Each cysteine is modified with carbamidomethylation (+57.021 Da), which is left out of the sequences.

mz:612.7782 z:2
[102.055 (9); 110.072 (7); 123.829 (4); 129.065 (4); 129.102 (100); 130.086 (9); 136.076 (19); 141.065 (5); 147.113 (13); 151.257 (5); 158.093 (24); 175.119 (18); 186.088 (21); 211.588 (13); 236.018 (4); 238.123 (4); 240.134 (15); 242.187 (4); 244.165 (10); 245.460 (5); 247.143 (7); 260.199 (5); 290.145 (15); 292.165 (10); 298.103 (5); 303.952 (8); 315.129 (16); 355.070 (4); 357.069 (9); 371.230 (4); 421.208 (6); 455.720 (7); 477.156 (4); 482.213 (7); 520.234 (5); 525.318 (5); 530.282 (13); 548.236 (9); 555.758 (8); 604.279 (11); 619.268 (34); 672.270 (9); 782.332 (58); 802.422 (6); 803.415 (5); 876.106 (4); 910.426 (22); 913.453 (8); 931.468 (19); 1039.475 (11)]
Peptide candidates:
1. NAEKYAEEDR, very high
Modified residues: none; Formula: C50H77N15O21; Calculated monoisotopic mass: 1223.5418 Da; Error: +0.0 ppm; Share of listed intensity explained: 45%; Cleavages seen: 8 of 9; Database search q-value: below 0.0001; Protein match: Stress-70 protein, mitochondrial (Hspa9, P38647); Species: Mus musculus
Labelled peaks:
ion	m/z
y1	175.119
y2	290.145
y4	548.236
y5	619.268
y6	782.332
y7	910.426
y7++	455.720
y8	1039.475
y8++	520.234
y9++	555.758
b2	186.088
b3	315.129
b3-NH3	298.103
a2	158.093
Imm-E	102.055
Imm-Y	136.076
Looks chimeric with: YKENYHQIK (2+, m/z 611.81): y1 147.113, y2 260.199, b2 292.165, b3 421.208, y4 525.318, y6 802.422, y7 931.468

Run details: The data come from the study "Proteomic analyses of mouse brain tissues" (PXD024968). Sample organism: Mus musculus. Tissue proteins run briefly into an SDS-PAGE gel, single band excised, trypsin digested; label-free shotgun LC-MS/MS on a Q Exactive HF; Mascot search against mouse SwissProt. Peptides were produced with trypsin as the protease. For these measurements the instrument was Q Exactive HF and fragmentation was done by HCD.